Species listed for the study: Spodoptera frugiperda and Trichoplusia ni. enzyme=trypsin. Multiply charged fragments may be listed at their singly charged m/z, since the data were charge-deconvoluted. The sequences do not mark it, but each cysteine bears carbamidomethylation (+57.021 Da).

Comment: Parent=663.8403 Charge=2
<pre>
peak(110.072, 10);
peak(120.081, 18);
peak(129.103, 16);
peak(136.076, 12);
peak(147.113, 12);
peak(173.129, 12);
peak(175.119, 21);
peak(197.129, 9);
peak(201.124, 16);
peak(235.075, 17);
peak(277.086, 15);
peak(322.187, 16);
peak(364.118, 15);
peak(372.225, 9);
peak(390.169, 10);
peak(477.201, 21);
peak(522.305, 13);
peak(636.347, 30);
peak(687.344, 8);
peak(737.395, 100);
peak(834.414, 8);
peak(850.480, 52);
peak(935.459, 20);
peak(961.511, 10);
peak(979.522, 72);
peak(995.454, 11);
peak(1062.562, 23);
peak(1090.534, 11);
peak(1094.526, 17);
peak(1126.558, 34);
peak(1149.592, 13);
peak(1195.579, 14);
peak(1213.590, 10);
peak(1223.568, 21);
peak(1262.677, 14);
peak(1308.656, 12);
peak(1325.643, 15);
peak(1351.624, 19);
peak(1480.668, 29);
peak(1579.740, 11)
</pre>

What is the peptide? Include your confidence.
LSM[+15.9949]ELTNSLFR
How sure: confident

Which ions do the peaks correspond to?
175.119: y(1), 322.187: y(2), 522.305: y(4), 636.347: y(5), 737.395: y(6), 850.480: y(7), 979.522: y(8), 1126.558: y(9), 1213.590: y(10), 201.124: b(2), 477.201: b(4), 961.511: y(8)-H2O, 1062.562: y(9)-CH4SO, 1149.592: y(10)-CH4SO, 1195.579: y(10)-H2O, 173.129: a(2), 235.075: SM[+15.9949] internal, 277.086: M[+15.9949]E internal, 364.118: SM[+15.9949]E internal, 390.169: M[+15.9949]EL internal, 120.081: immonium F

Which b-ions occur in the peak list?
b2 and b4.

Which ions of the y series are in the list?
y1, y2, y4, y5, y6, y7, y8, y9 and y10.